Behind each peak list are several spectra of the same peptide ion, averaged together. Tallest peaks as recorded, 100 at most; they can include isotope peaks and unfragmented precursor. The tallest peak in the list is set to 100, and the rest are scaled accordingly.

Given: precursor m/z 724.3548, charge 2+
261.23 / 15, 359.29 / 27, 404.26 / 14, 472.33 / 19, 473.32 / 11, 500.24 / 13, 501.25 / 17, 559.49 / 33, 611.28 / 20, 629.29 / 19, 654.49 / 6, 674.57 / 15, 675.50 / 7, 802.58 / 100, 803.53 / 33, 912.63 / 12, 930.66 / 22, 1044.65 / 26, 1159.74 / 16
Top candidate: SGGSDNQAGDSLVLK
Match confidence: 99%
PTMs: none; Calculated monoisotopic mass: 1446.6951 Da; Matched intensity: 91%; Backbone bonds with an ion: 8 of 14
Peaks accounted for:
m/z 359.29: y3
m/z 472.33: y4
m/z 559.49: y5
m/z 674.57: y6
m/z 802.58: y8
m/z 930.66: y9
m/z 1044.65: y10
m/z 1159.74: y11
m/z 404.26: b5
m/z 912.63: y9-H2O
m/z 500.24: b6-H2O
m/z 501.25: b6-NH3
m/z 629.29: b7-NH3
m/z 261.23: a4
m/z 675.50: y6 isotope
m/z 803.53: y8 isotope

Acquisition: The sample material stems from Zea mays. Which fragmentation method? HCD. Low-resolution MS/MS; allow 0.5 m/z on fragment masses.